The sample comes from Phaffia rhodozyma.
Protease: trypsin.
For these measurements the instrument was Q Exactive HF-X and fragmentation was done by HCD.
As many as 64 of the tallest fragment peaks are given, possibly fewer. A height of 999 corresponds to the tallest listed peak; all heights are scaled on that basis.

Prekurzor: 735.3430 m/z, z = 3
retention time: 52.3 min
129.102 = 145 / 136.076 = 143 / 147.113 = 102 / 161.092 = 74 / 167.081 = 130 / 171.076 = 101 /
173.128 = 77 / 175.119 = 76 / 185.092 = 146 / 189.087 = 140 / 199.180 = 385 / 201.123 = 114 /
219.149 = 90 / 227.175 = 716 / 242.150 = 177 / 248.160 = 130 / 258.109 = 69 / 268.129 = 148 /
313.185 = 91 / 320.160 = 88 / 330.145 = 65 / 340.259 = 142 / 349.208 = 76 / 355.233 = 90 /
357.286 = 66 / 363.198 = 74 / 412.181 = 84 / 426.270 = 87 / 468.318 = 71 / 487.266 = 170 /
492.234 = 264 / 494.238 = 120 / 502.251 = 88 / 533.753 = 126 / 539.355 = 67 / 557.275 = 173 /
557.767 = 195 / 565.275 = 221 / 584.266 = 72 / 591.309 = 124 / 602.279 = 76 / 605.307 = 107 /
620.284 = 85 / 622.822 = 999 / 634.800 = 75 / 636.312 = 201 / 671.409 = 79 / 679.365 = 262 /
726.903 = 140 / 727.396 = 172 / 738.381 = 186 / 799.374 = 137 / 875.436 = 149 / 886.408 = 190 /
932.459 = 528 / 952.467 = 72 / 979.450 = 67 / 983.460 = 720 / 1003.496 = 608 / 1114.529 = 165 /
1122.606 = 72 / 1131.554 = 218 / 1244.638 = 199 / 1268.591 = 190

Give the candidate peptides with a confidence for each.
STSTATASAASPSTPSYAAMTSR
Assignment confidence: 99%

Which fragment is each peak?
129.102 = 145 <unassigned> / 136.076 = 143 <imm. Y> / 147.113 = 102 <unassigned> / 161.092 = 74 <a2> / 167.081 = 130 <unassigned> / 171.076 = 101 <b2-18> /
173.128 = 77 <unassigned> / 175.119 = 76 <y1> / 185.092 = 146 <unassigned> / 189.087 = 140 <b2> / 199.180 = 385 <unassigned> / 201.123 = 114 <unassigned> /
219.149 = 90 <unassigned> / 227.175 = 716 <unassigned> / 242.150 = 177 <unassigned> / 248.160 = 130 <unassigned> / 258.109 = 69 <b3-18> / 268.129 = 148 <unassigned> /
313.185 = 91 <unassigned> / 320.160 = 88 <unassigned> / 330.145 = 65 <unassigned> / 340.259 = 142 <unassigned> / 349.208 = 76 <unassigned> / 355.233 = 90 <unassigned> /
357.286 = 66 <unassigned> / 363.198 = 74 <y3> / 412.181 = 84 <unassigned> / 426.270 = 87 <unassigned> / 468.318 = 71 <unassigned> / 487.266 = 170 <unassigned> /
492.234 = 264 <y9^2> / 494.238 = 120 <y4> / 502.251 = 88 <unassigned> / 533.753 = 126 <y10-18^2> / 539.355 = 67 <unassigned> / 557.275 = 173 <unassigned> /
557.767 = 195 <unassigned> / 565.275 = 221 <y5> / 584.266 = 72 <unassigned> / 591.309 = 124 <unassigned> / 602.279 = 76 <b7-18> / 605.307 = 107 <unassigned> /
620.284 = 85 <b7> / 622.822 = 999 <unassigned> / 634.800 = 75 <y12^2> / 636.312 = 201 <y6> / 671.409 = 79 <unassigned> / 679.365 = 262 <unassigned> /
726.903 = 140 <unassigned> / 727.396 = 172 <unassigned> / 738.381 = 186 <unassigned> / 799.374 = 137 <y7> / 875.436 = 149 <unassigned> / 886.408 = 190 <y8> /
932.459 = 528 <unassigned> / 952.467 = 72 <unassigned> / 979.450 = 67 <unassigned> / 983.460 = 720 <y9> / 1003.496 = 608 <unassigned> / 1114.529 = 165 <unassigned> /
1122.606 = 72 <unassigned> / 1131.554 = 218 <unassigned> / 1244.638 = 199 <unassigned> / 1268.591 = 190 <y12>